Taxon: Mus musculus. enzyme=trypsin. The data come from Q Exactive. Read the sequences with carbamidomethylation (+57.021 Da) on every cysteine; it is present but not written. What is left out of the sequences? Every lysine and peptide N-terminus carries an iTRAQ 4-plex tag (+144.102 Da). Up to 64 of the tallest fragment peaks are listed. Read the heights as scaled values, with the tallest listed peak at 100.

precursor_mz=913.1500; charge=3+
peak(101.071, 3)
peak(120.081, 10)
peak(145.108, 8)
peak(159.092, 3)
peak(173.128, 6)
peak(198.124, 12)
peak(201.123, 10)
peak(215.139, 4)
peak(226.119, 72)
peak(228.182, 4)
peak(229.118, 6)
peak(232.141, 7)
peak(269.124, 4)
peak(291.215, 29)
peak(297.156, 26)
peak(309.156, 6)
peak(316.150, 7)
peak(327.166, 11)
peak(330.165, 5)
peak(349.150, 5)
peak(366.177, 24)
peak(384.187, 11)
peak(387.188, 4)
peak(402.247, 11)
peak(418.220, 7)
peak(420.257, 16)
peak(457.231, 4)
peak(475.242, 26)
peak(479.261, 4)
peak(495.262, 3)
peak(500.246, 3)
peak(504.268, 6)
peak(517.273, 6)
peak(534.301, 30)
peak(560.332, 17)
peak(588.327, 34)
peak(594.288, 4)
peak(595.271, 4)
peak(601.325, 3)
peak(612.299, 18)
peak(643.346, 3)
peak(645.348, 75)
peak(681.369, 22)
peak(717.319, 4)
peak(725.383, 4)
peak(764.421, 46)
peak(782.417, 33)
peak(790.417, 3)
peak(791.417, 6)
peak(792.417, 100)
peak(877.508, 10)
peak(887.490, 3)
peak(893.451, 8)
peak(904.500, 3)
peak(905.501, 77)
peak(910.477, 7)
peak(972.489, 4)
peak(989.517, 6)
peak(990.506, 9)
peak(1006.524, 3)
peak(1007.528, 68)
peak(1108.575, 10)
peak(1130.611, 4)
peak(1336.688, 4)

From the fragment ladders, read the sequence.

Since the precursor at m/z 913.1500 has charge 3+, its neutral mass is 2736.428 Da.

y ladder from the C-terminus, baseline water + proton = 19.018:
y1 291.215: +272.197 = K(+144.10)
y2 420.257: +129.042 = E
y3 534.301: +114.044 = N
y4 681.369: +147.068 = F
y5 782.417: +101.048 = T
y6 910.477: +128.060 = Q
y7 1007.528: +97.051 = P
y8 1108.575: +101.047 = T
y10 1336.688: +228.113 = a gap (could be D + L/I, or E + V, or M + P, in either order)
End of the y ladder to MH+: 1400.75 = a gap, left open

b series read N-terminus first; origin at a proton (1.007):
b1 232.141: +231.134 = S with the terminal +144.10
b2 418.220: +186.079 = W
b3 475.242: +57.022 = G
b4 588.327: +113.085 = L/I
b5 645.348: +57.021 = G
b6 792.417: +147.069 = F
b7 905.501: +113.084 = L/I
b9 1130.611: +225.110 = a gap (could be P + Q, in either order)

Given the precursor mass, the b ion at 1130.611 and the y ion at 1336.688 break bonds that are 271.14 apart: a gap (could be D + R, in either order)

So far the sequence reads SWGLGFL(225.110 Da)(271.14 Da)(228.113 Da)TPQTFNEK, with masses in place of the unread parts. Leu and Ile weigh the same, so both are written L.

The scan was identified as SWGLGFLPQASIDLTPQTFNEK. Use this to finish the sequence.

- PQ: calculated 225.111, observed 225.110
- ASI: calculated 271.153, observed 271.14
- DL: calculated 228.111, observed 228.113
Peptide mass: 2736.437 Da (calculated).

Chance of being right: 99%
Ion assignments: {"101.071": "immonium Q", "120.081": "immonium F", "145.108": "tag ion", "159.092": "immonium W", "173.128": "internal SI-CO", "198.124": "internal PQ-CO", "201.123": "internal SI", "215.139": "internal LT", "226.119": "internal PQ", "229.118": "internal ID", "232.141": "b1", "291.215": "y1", "297.156": "internal PQA", "309.156": "internal TPQ-H2O", "316.150": "internal SID", "327.166": "internal TPQ", "330.165": "internal DLT", "384.187": "internal PQAS", "387.188": "internal ASID", "402.247": "y2-H2O", "418.220": "b2", "420.257": "y2", "457.231": "b3-H2O", "475.242": "b3", "495.262": "y7-H2O(2+)", "504.268": "y7(2+)", "517.273": "y3-NH3", "534.301": "y3", "560.332": "a4", "588.327": "b4", "612.299": "internal PQASID", "645.348": "b5", "681.369": "y4", "717.319": "internal PQTFNE", "725.383": "y11(2+)", "764.421": "a6", "782.417": "y5", "792.417": "b6", "877.508": "a7", "887.490": "b7-H2O", "893.451": "y6-NH3", "905.501": "b7", "910.477": "y6", "989.517": "y7-H2O", "990.506": "y7-NH3", "1007.528": "y7", "1108.575": "y8", "1130.611": "b9", "1336.688": "y10"}